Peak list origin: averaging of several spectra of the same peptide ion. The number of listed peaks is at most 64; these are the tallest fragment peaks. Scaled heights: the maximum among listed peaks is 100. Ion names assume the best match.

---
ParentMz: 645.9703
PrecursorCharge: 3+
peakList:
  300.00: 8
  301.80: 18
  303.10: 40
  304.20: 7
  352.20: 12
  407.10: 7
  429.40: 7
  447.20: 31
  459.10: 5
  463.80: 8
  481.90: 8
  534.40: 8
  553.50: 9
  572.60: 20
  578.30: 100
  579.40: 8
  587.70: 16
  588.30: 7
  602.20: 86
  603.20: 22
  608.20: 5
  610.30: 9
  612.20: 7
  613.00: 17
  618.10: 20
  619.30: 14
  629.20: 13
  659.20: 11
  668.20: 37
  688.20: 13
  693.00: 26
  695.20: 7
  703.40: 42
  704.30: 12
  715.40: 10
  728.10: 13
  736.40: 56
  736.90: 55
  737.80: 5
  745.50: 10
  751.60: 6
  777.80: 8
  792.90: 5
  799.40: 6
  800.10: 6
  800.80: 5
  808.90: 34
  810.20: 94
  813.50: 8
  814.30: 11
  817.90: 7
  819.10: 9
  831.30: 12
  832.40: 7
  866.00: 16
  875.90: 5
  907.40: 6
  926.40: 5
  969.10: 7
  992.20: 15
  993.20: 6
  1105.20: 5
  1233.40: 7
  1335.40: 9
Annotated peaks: y2 +QR (303.10), y5 +PSD (602.20), y5^2 (301.80), y6 +T (703.40), y6^2 (352.20), y7 +Q (831.30), y10^2 +TEL (587.70), y13^2 +SID (745.50), y14^2 +M(ox) (819.10), b3 +DAL (300.00), b4 +M(ox) (447.20), b9 (992.20), b10^2 +L (553.50), b11 +Q (1233.40), b12^2 +T (668.20), y7-NH3 (814.30), y8-H2O (926.40), y8-H2O^2 (463.80), y12-H2O^2 (693.00), y13-H2O^2 (736.40), b6-H2O (629.20), b11-H2O^2 (608.20), y5 M+1 (603.20), y6 M+1 (704.30), y7 M+1 (832.40), b9 M+1 (993.20)
Proposed sequence: DALM(ox)SIDTELQTPSDQR [99%]
PTMs: oxidation on M4; Chemical formula: C78H130N22O33S; Calculated monoisotopic mass: 1934.8891 Da; Intensity explained: 47%; Organism: Schizosaccharomyces pombe; Order not fixed by the main ion series: D1-L3, S5-D7, T8-E9, P13-D15, Q16-R17

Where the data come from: Taxonomy: Schizosaccharomyces pombe. The data were collected using CID fragmentation. The fragment scans are low resolution (about ±0.5 m/z).